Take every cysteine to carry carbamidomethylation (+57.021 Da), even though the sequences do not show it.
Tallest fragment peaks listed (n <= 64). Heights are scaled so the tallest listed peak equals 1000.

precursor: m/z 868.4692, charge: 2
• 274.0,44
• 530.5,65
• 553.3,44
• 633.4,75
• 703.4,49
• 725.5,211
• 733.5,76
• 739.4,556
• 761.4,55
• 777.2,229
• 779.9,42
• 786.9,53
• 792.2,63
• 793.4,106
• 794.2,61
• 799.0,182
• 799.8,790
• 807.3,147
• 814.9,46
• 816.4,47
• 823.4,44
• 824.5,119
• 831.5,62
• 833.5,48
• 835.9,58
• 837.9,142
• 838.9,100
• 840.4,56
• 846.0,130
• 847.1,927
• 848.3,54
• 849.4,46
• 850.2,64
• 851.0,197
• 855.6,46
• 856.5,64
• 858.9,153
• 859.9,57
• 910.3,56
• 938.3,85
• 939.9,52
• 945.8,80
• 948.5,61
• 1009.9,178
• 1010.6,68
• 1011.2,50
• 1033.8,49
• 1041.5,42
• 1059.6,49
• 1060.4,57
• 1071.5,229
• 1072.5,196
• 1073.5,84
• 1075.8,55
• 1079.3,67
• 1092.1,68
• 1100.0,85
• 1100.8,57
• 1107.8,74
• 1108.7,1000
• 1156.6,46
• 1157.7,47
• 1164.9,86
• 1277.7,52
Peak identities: 703.4 is y5, 816.4 is y6, 1277.7 is b11, 1156.6 is y9-NH3
Top candidate: GKLTYTQQLEDLK(carb)R
Estimated confidence: low, 40%

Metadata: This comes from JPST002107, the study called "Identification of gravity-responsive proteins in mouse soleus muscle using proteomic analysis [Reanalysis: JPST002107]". Sample origin: Mus musculus. For digestion, trypsin was used. Instrument: LTQ Orbitrap Elite, CID. MS2 resolution: low (0.5 m/z tolerance).